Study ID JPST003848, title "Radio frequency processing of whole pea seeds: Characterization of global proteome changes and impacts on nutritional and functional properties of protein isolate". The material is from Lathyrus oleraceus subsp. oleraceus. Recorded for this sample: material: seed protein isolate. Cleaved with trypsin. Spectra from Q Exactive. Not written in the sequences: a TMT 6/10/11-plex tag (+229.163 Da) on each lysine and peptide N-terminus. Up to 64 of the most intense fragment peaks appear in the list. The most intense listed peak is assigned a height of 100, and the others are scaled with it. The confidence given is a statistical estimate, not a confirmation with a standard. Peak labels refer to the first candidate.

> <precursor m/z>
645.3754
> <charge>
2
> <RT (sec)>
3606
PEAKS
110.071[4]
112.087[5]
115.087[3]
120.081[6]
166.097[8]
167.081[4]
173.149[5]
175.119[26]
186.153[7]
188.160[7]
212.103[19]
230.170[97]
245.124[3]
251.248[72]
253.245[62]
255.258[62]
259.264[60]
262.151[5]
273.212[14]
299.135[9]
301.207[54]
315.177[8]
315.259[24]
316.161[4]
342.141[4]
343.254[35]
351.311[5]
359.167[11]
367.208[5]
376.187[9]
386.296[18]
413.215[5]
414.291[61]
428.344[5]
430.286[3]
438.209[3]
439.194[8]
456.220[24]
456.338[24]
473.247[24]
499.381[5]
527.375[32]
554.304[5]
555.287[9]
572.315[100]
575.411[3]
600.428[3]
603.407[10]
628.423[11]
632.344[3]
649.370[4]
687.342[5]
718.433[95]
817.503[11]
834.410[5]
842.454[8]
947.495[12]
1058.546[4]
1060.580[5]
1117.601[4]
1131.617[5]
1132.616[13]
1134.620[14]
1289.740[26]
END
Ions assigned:
| m/z | ion |
|---|---|
| 175.119 | y1 +R |
| 262.151 | y2 +S |
| 473.247 | y4 +PN |
| 572.315 | y5 +V |
| 687.342 | y6 +D |
| 834.410 | y7 +F |
| 947.495 | y8 +L |
| 343.254 | b1 +L |
| 456.338 | b2 +L |
| 603.407 | b3 +F |
| 718.433 | b4 +D |
| 817.503 | b5 +V |
| 245.124 | y2-NH3 |
| 359.167 | y3-NH3 |
| 456.220 | y4-NH3 |
| 554.304 | y5-H2O |
| 555.287 | y5-NH3 |
| 315.259 | a1 |
| 428.344 | a2 |
| 575.411 | a3 |
| 1289.740 | parent |
| 299.135 | internal PNS |
| 376.187 | internal LFD |
| 112.087 | imm. R-NH3 |
| 120.081 | imm. F |
| 230.170 | cleaved tag |
Suggested sequence: LLFDVPNSR
Chance of being right: 99%
Alternatives: nothing close
Modifications: only the fixed ones
Elemental formula: C56[13C]4H97N14[15N]O16
Theoretical neutral mass: 1288.7342 Da
Precursor mass error: +1.6 ppm
Explained intensity: 49%
Order not shown by the fragments: P6-N7